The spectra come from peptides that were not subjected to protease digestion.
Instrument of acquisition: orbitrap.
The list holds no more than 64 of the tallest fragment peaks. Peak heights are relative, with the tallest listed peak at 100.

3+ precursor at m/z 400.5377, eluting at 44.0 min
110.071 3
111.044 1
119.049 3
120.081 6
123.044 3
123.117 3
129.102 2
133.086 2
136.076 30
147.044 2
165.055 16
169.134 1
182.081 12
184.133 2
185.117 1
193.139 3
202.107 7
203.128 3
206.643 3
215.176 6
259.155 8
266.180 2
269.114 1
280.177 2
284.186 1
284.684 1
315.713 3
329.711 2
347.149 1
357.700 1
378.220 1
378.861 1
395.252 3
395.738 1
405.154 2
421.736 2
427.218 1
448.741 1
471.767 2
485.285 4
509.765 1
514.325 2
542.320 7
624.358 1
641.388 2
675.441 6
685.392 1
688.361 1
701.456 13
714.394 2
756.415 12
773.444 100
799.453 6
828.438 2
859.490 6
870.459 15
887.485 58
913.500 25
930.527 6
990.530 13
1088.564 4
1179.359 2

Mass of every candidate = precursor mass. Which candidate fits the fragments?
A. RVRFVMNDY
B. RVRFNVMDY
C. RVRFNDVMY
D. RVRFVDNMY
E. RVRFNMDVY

RVRFVDNMY (D). Matching the b and y ions to the spectrum gives 5 for A, 4 for B, 5 for C, 7 for D and 4 for E.

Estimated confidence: 99%
Annotated peaks: 182.081 is y1, 206.643 is b3++, 280.177 is b4++, 329.711 is b5++, 773.444 is b6, 887.485 is b7, 509.765 is b8++, 120.081 is b2-NH3++, 395.252 is b3-NH3, 542.320 is b4-NH3, 641.388 is b5-NH3, 756.415 is b6-NH3, 378.220 is b6-H2O++, 870.459 is b7-NH3, 859.490 is a7, 136.076 is immonium Y